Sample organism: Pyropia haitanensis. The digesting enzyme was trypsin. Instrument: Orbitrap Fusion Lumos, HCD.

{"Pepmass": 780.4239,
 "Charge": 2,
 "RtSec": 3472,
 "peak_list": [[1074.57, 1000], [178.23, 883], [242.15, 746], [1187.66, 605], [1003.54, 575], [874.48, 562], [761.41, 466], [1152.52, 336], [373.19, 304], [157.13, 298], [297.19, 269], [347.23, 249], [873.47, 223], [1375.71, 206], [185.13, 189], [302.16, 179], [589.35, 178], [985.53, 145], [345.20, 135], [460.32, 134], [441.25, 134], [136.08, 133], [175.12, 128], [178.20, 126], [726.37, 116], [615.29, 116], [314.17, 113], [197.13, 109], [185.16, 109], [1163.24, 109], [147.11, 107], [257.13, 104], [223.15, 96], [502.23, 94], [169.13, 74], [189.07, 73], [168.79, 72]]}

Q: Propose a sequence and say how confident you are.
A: ALGMLAELGDEISIK
Confidence: very strong, 99%

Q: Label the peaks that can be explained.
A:
147.11	y1 +K
347.23	y3 +SI
460.32	y4 +I
761.41	y7 +GDE
874.48	y8 +L
1003.54	y9 +E
1074.57	y10 +A
1187.66	y11 +L
1375.71	y13 +GM
185.13	b2 +AL
242.15	b3 +G
373.19	b4 +M
985.53	y9-H2O
157.13	a2
345.20	a4
189.07	GM internal
314.17	LAE internal